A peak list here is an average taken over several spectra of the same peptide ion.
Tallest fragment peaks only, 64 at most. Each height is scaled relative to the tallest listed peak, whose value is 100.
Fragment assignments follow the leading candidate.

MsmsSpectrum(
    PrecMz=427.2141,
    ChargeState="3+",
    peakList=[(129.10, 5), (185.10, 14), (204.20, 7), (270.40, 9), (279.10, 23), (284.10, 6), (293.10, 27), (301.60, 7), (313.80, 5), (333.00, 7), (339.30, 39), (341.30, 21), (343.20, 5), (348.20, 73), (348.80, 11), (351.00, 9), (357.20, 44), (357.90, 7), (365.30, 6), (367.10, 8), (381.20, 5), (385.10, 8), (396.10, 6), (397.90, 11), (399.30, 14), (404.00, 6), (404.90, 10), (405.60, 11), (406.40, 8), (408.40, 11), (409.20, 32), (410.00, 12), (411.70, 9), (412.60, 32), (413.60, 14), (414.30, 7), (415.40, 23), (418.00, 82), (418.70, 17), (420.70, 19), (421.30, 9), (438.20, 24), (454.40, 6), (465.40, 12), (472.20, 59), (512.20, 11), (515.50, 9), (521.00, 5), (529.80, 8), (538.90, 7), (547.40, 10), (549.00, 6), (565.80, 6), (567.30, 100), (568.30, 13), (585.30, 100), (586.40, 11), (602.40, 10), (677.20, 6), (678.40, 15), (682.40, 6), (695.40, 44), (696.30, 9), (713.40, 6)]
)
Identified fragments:
| m/z | ion |
|---|---|
| 204.20 | y2 |
| 438.20 | y4 |
| 695.40 | y6 |
| 348.20 | y6²⁺ |
| 404.90 | y7²⁺ |
| 472.20 | b4 |
| 585.30 | b5 |
| 293.10 | b5²⁺ |
| 713.40 | b6 |
| 357.20 | b6²⁺ |
| 465.40 | b8²⁺ |
| 538.90 | b9²⁺ |
| 529.80 | b9-H2O²⁺ |
| 567.30 | y5 or b10²⁺ |
| 586.40 | b5 M+1 |
| 696.30 | y6 M+1 |
Best hit: REEGLQESFGK, 99%
PTMs: none; Chemical formula: C54H86N16O20; Calculated monoisotopic mass: 1278.6204 Da; Explained intensity: 47%; Bonds covered: 6 of 10; Taxon: Schizosaccharomyces pombe

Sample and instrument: Organism: Schizosaccharomyces pombe. Fragmentation | CID. Fragments were measured at unit resolution, so match them within 0.5 m/z.